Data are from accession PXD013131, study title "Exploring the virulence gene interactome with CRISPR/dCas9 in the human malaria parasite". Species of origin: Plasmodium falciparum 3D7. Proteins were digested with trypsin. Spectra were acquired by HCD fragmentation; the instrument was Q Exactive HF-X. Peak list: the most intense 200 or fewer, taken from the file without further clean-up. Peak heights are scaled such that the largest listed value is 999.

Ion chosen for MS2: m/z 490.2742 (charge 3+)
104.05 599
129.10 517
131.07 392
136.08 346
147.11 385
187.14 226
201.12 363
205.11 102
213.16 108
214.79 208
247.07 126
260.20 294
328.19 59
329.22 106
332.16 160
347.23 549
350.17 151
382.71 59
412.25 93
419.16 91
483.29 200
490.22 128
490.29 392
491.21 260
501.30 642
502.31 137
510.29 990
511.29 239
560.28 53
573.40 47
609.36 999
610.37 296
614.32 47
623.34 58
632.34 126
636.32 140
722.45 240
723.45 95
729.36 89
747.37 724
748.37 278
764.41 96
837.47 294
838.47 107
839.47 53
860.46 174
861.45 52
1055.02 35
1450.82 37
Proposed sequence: KTVTAMDIVYSLK
Probability: 99%
Other possibilities: none
Modified residues: none
Formula: C66H113N15O20S
Bonds covered: 9 of 12
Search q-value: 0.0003
Source protein: Histone H4 (PF3D7_1105000, Q8IIV2)
Location: 80-92
Organism: Plasmodium falciparum
Measured neutral mass: 1467.801 Da
Order not fixed by the main ion series: K1-V3, T4-A5
Peak identities:
| m/z | ion |
|---|---|
| 104.05 | M immonium |
| 129.10 | y1-H2O |
| 136.08 | Y immonium |
| 147.11 | y1 |
| 201.12 | int. TV |
| 213.16 | int. IV |
| 247.07 | int. MD |
| 260.20 | y2 |
| 328.19 | int. DIV |
| 329.22 | b3 |
| 332.16 | int. VYS-H2O |
| 347.23 | y3 |
| 350.17 | int. VYS |
| 412.25 | b4-H2O |
| 419.16 | int. TAMD |
| 483.29 | b5-H2O |
| 501.30 | b5 |
| 502.31 | b5 iso1 |
| 510.29 | y4 |
| 511.29 | y4 iso1 |
| 609.36 | y5 |
| 610.37 | y5 iso1 |
| 632.34 | b6 |
| 722.45 | y6 |
| 723.45 | y6 iso1 |
| 729.36 | b7-H2O |
| 747.37 | b7 |
| 748.37 | b7 iso1 |
| 837.47 | y7 |
| 838.47 | y7 iso1 |
| 860.46 | b8 |